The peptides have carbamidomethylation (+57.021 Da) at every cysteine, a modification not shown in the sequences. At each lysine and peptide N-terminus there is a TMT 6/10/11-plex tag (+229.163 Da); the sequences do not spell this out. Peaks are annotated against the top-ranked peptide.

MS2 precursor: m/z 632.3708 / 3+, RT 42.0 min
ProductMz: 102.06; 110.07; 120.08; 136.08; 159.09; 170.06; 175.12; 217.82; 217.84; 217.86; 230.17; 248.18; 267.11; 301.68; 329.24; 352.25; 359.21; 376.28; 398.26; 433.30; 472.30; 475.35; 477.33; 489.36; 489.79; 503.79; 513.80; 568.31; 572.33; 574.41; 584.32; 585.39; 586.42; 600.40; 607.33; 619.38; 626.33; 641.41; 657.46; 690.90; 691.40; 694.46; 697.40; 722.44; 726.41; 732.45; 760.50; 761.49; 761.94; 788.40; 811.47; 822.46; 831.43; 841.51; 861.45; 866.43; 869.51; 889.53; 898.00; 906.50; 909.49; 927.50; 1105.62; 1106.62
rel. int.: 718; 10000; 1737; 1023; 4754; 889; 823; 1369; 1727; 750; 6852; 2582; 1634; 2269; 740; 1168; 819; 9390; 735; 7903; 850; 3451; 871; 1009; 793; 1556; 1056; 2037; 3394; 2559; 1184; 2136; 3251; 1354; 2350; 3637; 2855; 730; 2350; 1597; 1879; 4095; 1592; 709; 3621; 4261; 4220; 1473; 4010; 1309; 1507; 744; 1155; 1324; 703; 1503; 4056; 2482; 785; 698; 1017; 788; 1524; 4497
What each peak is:
ion	m/z
imm E	102.06
imm H	110.07
imm F	120.08
imm W	159.09
intact tag	230.17
b1	359.21
y1	376.28
b2	472.30
y2	475.35
b6++	503.79
y6++	513.80
b7++	568.31
y3	574.41
b3	585.39
b4	732.45
y4	760.50
a5	841.51
b5	869.51
y5	889.53
Best hit: ELLFHHEWVVK
Confidence in the match: very strong, 99%
Modified residues: only the fixed ones
Mass error: +1.8 ppm
Protein match: Transportin-1 (Tnpo1, F1LQP9)
Protein positions: 390-400
Protein's organism: Rattus norvegicus
Neutral mass: 1894.091 Da
Residues whose order the peaks leave open: none

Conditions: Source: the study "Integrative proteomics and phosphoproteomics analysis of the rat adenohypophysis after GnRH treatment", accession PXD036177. Taxon: Rattus norvegicus. Conditions of this sample: material: adenohypophysis; multiplexed conditions: negative control and GnRH (gonadorelin) treated. The protease used was trypsin. Mass spectrometer: Q Exactive HF. Fragmentation method: HCD.